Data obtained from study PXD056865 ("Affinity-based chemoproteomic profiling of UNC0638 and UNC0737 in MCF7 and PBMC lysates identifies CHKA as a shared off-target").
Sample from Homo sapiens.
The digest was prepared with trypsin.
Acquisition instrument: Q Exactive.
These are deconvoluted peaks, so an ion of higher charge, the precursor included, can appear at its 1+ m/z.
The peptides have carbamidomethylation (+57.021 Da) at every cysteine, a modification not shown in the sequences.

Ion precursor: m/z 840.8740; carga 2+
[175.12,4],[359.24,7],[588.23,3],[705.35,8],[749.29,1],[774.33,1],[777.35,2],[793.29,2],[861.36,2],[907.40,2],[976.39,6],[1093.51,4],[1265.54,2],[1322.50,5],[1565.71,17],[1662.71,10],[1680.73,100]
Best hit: DSGRGDSVSDSGSDALR, probability 99%
Formula: C63H105N23O31
Theoretical neutral mass: 1679.7347 Da
Precursor error: -0.7 ppm
Share of listed intensity explained: 90%
Backbone bonds with an ion: 6 of 16
From protein: Programmed cell death protein 4 (PDCD4, Q53EL6)
Position in protein: 70-86
Residues the ladder does not order: S2-D6, S7-V8, S9-D10, S11-D14, A15-L16
Interpreted peaks: [(175.12, "y1"), (359.24, "y3"), (705.35, "y7"), (907.40, "y9"), (1093.51, "y11"), (1565.71, "y16"), (588.23, "b6"), (774.33, "b8"), (976.39, "b10"), (1322.50, "b14"), (1680.73, "precursor")]